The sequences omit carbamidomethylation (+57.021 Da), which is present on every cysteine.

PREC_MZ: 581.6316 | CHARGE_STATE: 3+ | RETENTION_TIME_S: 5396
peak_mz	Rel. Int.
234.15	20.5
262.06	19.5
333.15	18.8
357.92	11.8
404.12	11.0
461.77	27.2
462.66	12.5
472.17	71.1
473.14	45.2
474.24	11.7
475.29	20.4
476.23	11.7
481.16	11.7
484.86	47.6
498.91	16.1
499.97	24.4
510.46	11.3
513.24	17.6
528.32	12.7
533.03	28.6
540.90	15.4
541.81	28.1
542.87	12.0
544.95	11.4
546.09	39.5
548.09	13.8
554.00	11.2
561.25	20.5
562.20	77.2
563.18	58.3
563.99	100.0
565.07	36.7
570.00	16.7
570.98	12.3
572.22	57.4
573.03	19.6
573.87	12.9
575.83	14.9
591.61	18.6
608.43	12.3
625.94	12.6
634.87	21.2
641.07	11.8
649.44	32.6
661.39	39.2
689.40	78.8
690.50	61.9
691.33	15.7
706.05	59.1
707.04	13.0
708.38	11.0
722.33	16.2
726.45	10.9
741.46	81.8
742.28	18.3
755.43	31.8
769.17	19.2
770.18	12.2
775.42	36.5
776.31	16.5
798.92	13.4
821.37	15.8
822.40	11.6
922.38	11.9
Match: NFAIDFLM[+15.9949]GGVSAAVSK (65%) or NFALDFLM[+15.9949]GGVSAAVSK (30%)
These differ only by I and L, which have the same mass.
Peak annotations under the best match:
  741.46 y(15)^2
  562.20 y(6)
  706.05 y(14)^2 or b(14)^2
  484.86 b(8)^2
  661.39 y(7)
  775.42 y(9)
  649.44 y(13)^2
  755.43 b(15)^2
  541.81 b(10)^2
  461.77 y(10)^2
  634.87 b(12)^2
  561.25 b(5)
  234.15 y(2)
  475.29 y(5)
  262.06 b(2)
  333.15 b(3) or y(3)
  513.24 b(9)^2
  776.31 y(9)+i
  821.37 b(7)
  575.83 precursor-H2O^3
  798.92 b(16)^2
  625.94 b(12)-H2O^2
  922.38 y(10)
  404.12 y(4)
  708.38 b(6)

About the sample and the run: The digesting enzyme was trypsin. The method of fragmentation was CID. Expect fragment mass errors of up to 0.5 m/z.